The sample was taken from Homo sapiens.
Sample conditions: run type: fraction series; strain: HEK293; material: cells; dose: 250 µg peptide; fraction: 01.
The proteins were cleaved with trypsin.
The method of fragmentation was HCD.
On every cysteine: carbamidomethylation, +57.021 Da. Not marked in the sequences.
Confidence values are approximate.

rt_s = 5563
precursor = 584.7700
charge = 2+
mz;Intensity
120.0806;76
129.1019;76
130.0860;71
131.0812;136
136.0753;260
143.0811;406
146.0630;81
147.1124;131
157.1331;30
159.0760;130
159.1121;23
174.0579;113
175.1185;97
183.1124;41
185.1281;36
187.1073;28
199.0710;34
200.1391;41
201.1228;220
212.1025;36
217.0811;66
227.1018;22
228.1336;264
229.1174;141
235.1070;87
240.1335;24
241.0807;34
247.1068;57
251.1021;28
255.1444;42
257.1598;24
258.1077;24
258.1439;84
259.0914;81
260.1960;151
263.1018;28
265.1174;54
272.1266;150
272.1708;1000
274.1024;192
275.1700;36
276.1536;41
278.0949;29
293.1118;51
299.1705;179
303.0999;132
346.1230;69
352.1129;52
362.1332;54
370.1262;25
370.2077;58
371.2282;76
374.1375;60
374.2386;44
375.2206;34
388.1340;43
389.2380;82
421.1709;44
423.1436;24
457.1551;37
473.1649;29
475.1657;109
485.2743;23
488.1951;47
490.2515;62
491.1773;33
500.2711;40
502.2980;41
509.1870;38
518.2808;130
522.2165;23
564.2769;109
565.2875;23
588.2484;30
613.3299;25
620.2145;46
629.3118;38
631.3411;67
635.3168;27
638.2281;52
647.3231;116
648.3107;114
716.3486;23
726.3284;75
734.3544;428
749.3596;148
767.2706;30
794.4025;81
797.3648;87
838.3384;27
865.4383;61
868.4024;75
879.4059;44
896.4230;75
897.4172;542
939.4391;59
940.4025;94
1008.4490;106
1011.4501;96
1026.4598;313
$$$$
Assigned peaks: y1 147.1124, y2 260.1960, y3 389.2380, y4 518.2808, y5 647.3231, y6 734.3544, y7 897.4172, y8 1026.4598, b1 143.0811, b2 272.1266, b4 522.2165, y1-H2O 129.1019, y1-NH3 130.0860, y3-H2O 371.2282, y4-H2O 500.2711, y5-H2O 629.3118, y6-H2O 716.3486, y7-H2O 879.4059, y8-H2O 1008.4490, internal-SEE 346.1230, internal-EEE-H2O 370.1262, internal-EEE 388.1340, internal-SEEE 475.1657, internal-EYSE 509.1870, immonium Y 136.0753
Possible sequences:
1. (carb)-VEYSEEELK (high)
Formula: C50H77N11O21
Cleavages seen: 8 of 8
Source protein: X-ray repair cross-complementing protein 6 (XRCC6, P12956)
Species: Homo sapiens
Measured neutral mass: 1167.525 Da
Order taken from the database: none